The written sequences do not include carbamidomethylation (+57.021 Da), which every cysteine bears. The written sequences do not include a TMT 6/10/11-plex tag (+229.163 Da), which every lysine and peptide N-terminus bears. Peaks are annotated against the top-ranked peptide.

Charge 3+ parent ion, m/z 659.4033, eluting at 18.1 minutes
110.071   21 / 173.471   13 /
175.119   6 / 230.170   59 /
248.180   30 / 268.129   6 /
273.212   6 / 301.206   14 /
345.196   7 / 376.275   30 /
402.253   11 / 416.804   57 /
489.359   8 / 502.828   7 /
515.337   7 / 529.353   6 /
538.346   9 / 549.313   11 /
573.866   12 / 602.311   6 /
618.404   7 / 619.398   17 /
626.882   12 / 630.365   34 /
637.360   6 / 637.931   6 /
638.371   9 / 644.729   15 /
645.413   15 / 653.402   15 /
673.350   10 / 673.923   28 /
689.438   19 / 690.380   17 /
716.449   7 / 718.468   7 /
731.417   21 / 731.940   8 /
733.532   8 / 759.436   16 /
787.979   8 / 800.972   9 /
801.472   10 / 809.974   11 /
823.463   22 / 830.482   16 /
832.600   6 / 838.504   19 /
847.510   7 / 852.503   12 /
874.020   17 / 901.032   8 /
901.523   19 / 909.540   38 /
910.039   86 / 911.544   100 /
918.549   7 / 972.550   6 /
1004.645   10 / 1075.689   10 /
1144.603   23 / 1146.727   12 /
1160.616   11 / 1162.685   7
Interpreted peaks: 376.275 y1 +K; 733.532 y2 +K; 832.600 y3 +V; 416.804 y3++; 1004.645 y5 +GD; 502.828 y5++; 1075.689 y6 +A; 538.346 y6++; 1146.727 y7 +A; 573.866 y7++; 673.923 y9++ +TV; 787.979 y11++ +LD; 838.504 y12++ +T; 301.206 b1 +A; 402.253 b2 +T; 515.337 b3 +L; 630.365 b4 +D; 731.417 b5 +T; 830.482 b6 +V; 901.523 b7 +A; 972.550 b8 +A; 1144.603 b10 +GD; 800.972 b12++ +VK; 273.212 a1; 653.402 precursor-H2O+++; 230.170 tag ion; 801.472 b12++ M+1
Possible sequences:
1) ATLDTVAAGDVKK, probability 99%
Chemical formula: C79[13C]12H157N18[15N]3O26
From protein: MIF4G domain-containing protein (CTHT_0071550, G0SFP0)
Observed mass: 1975.188 Da
Stretches of unproven order: G9-D10

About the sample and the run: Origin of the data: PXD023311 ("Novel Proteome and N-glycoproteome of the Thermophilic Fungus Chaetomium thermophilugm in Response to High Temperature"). The sample material stems from Thermochaetoides thermophila. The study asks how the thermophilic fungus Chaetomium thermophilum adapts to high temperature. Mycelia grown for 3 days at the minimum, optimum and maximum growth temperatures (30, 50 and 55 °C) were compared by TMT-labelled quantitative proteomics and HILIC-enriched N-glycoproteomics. The sample: strain: CGMCC 3.17990; material: mycelium; medium: CCM medium; time: 3 days growth; temperature: 30, 50 and 55 °C mixed in one TMT set; fraction: 5. Proteolysis was carried out with trypsin. Instrument = Q Exactive Plus; fragmentation = HCD.